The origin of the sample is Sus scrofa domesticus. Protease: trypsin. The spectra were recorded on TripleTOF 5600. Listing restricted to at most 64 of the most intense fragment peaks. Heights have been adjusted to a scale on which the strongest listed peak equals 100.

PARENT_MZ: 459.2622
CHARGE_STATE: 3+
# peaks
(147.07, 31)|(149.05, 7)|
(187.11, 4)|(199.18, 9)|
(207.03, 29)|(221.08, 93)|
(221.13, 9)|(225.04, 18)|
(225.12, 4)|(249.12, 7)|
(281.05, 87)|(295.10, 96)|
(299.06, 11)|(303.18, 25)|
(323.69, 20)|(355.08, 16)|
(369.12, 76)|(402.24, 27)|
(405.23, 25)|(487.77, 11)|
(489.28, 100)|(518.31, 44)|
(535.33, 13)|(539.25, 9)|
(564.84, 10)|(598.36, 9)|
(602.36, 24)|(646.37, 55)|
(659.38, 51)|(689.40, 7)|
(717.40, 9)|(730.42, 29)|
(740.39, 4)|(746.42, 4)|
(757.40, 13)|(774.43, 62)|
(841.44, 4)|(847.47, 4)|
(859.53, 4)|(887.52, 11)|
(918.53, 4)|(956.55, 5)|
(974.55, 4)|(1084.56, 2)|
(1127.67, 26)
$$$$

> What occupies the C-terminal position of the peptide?
R, arginine.

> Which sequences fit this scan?
1. RTFLQAGLSVAGR - 90%

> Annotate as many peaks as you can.
TF-CO internal = 221.13, TF internal = 249.12, y3 = 303.18, b5²⁺ = 323.69, y4 = 402.24, b3 = 405.23, b9²⁺ = 487.77, y5 = 489.28, b4 = 518.31, y6 = 602.36, b5 = 646.37, y7 = 659.38, b6 = 717.40, y8 = 730.42, b7-NH3 = 757.40, b7 = 774.43, b8 = 887.52, b9-H2O = 956.55, b9 = 974.55